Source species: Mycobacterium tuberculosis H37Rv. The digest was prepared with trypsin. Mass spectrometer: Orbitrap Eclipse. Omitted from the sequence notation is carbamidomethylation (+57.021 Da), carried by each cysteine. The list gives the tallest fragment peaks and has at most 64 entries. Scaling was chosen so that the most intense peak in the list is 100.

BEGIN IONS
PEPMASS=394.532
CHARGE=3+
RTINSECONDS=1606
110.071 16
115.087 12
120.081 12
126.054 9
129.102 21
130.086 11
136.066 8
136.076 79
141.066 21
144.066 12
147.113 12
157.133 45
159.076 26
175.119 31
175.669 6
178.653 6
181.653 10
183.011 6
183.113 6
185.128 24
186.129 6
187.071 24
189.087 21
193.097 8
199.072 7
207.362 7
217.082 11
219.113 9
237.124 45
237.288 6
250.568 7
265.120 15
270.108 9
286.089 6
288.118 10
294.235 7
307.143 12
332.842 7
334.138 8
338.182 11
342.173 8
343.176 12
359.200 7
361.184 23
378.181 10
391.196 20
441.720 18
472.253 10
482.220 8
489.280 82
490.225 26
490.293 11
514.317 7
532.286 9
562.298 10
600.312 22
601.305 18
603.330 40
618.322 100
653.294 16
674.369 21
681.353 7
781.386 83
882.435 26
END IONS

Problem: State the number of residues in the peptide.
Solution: 10 residues.

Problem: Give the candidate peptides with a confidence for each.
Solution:
  LADTYEGREK - high, 99%

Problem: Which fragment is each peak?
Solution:
129.102: y1-H2O
130.086: y1-NH3
136.076: imm Y
147.113: y1
157.133: a2
159.076: int(AD-CO)
185.128: b2
187.071: int(AD)
189.087: int(DT-CO)
199.072: int(DT-H2O)
217.082: int(DT)
237.124: int(TY-CO)
265.120: int(TY)
270.108: int(ADT-H2O)
288.118: int(ADT)
391.196: y6^2
441.720: y7^2
472.253: y4-NH3
489.280: y4
490.225: y8-H2O^2
600.312: y5-H2O
618.322: y5
781.386: y6
882.435: y7

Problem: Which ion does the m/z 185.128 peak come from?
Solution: Ion b2 is the peak at m/z 185.128: the first 2 residues (LA), charge 1+.

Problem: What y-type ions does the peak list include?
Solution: y1, y4, y5, y6 and y7.